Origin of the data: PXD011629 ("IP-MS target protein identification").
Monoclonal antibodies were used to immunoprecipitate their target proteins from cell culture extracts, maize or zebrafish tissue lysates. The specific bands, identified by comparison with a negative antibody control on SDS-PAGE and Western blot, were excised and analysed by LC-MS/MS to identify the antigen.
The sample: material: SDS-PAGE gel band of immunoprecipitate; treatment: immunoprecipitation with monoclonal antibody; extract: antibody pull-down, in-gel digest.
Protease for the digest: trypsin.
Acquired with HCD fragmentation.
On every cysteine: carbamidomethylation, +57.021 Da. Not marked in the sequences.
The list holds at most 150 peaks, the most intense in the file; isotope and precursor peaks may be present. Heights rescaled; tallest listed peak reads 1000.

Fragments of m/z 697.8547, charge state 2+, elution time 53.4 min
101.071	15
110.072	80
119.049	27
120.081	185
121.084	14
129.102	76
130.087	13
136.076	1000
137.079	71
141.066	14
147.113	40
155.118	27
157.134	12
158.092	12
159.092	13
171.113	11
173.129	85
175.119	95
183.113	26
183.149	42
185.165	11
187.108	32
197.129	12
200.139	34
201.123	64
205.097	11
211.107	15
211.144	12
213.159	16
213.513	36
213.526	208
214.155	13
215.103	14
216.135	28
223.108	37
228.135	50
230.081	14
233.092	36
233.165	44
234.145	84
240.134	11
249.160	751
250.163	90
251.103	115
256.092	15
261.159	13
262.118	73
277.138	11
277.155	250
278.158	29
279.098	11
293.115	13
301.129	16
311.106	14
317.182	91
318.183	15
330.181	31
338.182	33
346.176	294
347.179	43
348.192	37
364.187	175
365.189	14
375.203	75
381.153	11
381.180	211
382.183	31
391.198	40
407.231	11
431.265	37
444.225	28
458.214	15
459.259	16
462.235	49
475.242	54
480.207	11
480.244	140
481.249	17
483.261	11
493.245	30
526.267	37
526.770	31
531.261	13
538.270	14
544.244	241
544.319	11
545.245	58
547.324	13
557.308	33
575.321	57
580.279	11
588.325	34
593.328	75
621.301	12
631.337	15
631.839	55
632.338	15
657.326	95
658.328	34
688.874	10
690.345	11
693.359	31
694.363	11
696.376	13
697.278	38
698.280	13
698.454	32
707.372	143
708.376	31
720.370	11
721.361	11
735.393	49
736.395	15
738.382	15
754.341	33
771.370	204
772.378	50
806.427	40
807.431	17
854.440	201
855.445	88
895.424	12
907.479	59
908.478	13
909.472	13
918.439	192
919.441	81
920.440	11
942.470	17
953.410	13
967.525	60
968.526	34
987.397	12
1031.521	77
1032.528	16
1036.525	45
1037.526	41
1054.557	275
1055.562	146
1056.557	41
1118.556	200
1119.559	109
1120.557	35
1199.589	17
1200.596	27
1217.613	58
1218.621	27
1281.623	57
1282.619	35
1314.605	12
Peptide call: IYSLFNLYM(ox)SK
Estimated confidence: almost certain, 99%
Theoretical neutral mass: 1393.6952 Da
Mass error: -0.2 ppm
Cleavages seen: 10 of 10
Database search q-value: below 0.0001
Protein: Ras GTPase-activating protein 3 (RASA3, Q14644)
Order taken from the database: none
Peak assignments:
- Imm-F, 120.081
- Imm-F 13C, 121.084
- y1-H2O, 129.102
- y1-NH3, 130.087
- Imm-Y, 136.076
- Imm-Y 13C, 137.079
- y1, 147.113
- internal-SL-CO, 173.129
- internal-SL-H2O, 183.113
- internal-NL-CO, 200.139
- internal-SL, 201.123
- y2-H2O, 216.135
- internal-YS-CO, 223.108
- internal-NL, 228.135
- internal-YS-H2O, 233.092
- internal-LF-CO, 233.165
- y2, 234.145
- a2, 249.160
- a2 13C, 250.163
- internal-YS, 251.103
- internal-LF, 261.159
- internal-FN, 262.118
- b2, 277.155
- b2 13C, 278.158
- internal-YM(ox), 311.106
- y3-CH4SO, 317.182
- y3-CH4SO 13C, 318.183
- internal-SLF-H2O, 330.181
- b3-H2O, 346.176
- b3-H2O 13C, 347.179
- internal-SLF, 348.192
- b3, 364.187
- b3 13C, 365.189
- internal-LFN, 375.203
- y3, 381.180
- y3 13C, 382.183
- internal-NLY, 391.198
- b4-H2O, 459.259
- internal-SLFN, 462.235
- y4-CH4SO, 480.244
- y4-CH4SO 13C, 481.249
- internal-FNLY, 538.270
- y4, 544.244
- y4 13C, 545.245
- y5-CH4SO, 593.328
- y5, 657.326
- y5 13C, 658.328
- y6-CH4SO, 707.372
- y6-CH4SO 13C, 708.376
- b6-H2O, 720.370
- b6-NH3, 721.361
- b6, 738.382
- y6-NH3, 754.341
- y6, 771.370
- y6 13C, 772.378
- y7-CH4SO, 854.440
- y7-CH4SO 13C, 855.445
- y7, 918.439
- y7 13C, 919.441
- y7 13C2, 920.440
- y8-CH4SO, 967.525
- y8-CH4SO 13C, 968.526
- y8, 1031.521
- y8 13C, 1032.528
- y9-CH4SO, 1054.557
- y9-CH4SO 13C, 1055.562
- y9-CH4SO 13C2, 1056.557
- y9, 1118.556
- y9 13C, 1119.559
- y9 13C2, 1120.557
- y10-CH4SO, 1217.613
- y10-CH4SO 13C, 1218.621
- y10, 1281.623
- y10 13C, 1282.619